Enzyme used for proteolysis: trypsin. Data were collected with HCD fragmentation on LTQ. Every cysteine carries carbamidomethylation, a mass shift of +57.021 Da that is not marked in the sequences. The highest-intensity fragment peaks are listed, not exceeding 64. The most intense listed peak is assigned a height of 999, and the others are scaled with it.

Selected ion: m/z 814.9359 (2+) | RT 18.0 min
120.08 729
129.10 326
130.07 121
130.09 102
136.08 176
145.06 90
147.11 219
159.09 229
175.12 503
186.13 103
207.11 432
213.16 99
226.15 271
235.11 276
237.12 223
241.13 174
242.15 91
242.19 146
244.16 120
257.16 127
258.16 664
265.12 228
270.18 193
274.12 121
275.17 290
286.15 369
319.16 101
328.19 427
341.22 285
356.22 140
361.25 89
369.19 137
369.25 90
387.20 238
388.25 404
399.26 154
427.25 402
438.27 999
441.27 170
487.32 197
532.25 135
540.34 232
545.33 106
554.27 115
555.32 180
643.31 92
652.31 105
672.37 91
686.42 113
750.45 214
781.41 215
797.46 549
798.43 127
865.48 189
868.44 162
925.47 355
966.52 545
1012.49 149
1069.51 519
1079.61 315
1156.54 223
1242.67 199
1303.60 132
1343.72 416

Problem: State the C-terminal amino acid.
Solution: The residue is lysine (K).

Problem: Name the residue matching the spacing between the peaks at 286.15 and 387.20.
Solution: Gap of 101.05 observed, consistent with residue mass 101.05 for threonine (T).

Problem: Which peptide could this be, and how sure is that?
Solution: WVTYITDSPKPPPK [99%]

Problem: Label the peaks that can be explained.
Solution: 129.10 is y1-H2O; 130.09 is y1-NH3; 136.08 is imm Y; 147.11 is y1; 159.09 is imm W; 226.15 is y2-H2O; 244.16 is y2; 258.16 is a2; 286.15 is b2; 341.22 is y3; 369.19 is b3-H2O; 387.20 is b3; 438.27 is y4; 532.25 is b4-H2O; 672.37 is y12^2; 750.45 is y7; 865.48 is y8; 966.52 is y9; 1079.61 is y10; 1242.67 is y11; 1343.72 is y12

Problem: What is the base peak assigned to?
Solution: Ion y4 is the peak at m/z 438.27: the last 4 residues (PPPK), charge 1+.

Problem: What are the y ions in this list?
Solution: y1, y2, y3, y4, y7, y8, y9, y10, y11 and y12.